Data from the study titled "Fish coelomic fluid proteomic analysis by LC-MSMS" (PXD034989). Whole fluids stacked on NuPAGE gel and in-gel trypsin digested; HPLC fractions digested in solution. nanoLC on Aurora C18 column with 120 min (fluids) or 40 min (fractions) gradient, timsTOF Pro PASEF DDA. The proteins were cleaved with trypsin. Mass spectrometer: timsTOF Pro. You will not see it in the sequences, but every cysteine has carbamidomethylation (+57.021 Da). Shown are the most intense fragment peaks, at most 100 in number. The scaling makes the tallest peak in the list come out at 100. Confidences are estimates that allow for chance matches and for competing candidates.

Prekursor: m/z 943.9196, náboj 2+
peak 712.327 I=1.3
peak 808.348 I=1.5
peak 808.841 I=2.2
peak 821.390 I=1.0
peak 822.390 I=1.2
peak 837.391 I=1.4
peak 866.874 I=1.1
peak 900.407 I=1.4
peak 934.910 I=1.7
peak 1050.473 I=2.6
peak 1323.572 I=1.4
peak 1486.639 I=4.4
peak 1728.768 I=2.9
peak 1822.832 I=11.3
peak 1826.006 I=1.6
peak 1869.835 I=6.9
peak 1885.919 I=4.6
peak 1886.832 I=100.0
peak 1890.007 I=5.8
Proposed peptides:
* SALEYCLDNHM[Oxidation]QYVK (probable, 90%)
Calculated monoisotopic mass: 1885.8339 Da | Explained intensity: 77% | Observed mass: 1885.825 Da
Marked peaks:
| m/z | ion |
|---|---|
| 808.348 | y12++ |
| 821.390 | y6 |
| 837.391 | b7 |
| 900.407 | y14++ |
| 934.910 | p-H2O++ |
| 1050.473 | y8 |
| 1323.572 | y10 |
| 1486.639 | y11 |
| 1728.768 | y13 |
| 1886.832 | p |